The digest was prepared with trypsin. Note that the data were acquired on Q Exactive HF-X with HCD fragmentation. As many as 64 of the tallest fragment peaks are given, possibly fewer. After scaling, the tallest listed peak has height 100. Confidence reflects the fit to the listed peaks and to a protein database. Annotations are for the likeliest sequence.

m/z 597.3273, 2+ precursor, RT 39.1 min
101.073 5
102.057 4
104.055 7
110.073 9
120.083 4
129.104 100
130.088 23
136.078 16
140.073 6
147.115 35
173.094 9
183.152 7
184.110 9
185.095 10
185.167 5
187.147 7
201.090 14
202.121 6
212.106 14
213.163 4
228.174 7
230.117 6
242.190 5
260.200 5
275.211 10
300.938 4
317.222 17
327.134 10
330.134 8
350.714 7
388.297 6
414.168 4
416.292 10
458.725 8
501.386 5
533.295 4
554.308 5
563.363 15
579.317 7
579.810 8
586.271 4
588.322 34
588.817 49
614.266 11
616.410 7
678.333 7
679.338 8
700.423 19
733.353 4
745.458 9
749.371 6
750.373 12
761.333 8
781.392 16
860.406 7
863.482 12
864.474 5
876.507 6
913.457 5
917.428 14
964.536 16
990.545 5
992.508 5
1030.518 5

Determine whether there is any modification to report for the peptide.
No, none.

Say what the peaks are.
* 101.073 = a1
* 110.073 = H immonium
* 120.083 = F immonium
* 129.104 = y1-H2O
* 130.088 = y1-NH3
* 136.078 = Y immonium
* 147.115 = y1
* 202.121 = a2
* 212.106 = b2-H2O
* 230.117 = b2
* 242.190 = y2-H2O
* 260.200 = y2
* 317.222 = y3
* 350.714 = y6(2+)
* 416.292 = y4
* 458.725 = b8-H2O(2+)
* 533.295 = y9(2+)
* 563.363 = y5
* 588.322 = prec-H2O(2+)
* 588.817 = prec-NH3(2+)
* 614.266 = b5-NH3
* 700.423 = y6
* 761.333 = b6-NH3
* 860.406 = b7-NH3
* 863.482 = y7
* 917.428 = b8-NH3
* 964.536 = y8
* 1030.518 = b9-NH3

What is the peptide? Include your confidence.
QTTYHFVGIK (prob. 0.99)
Likely interfering peptide: KVPNDSSANMEDILKK (3+), giving b2 228.174, y2 275.211, y3 388.297, y5 616.410, y6 745.458, y8 990.545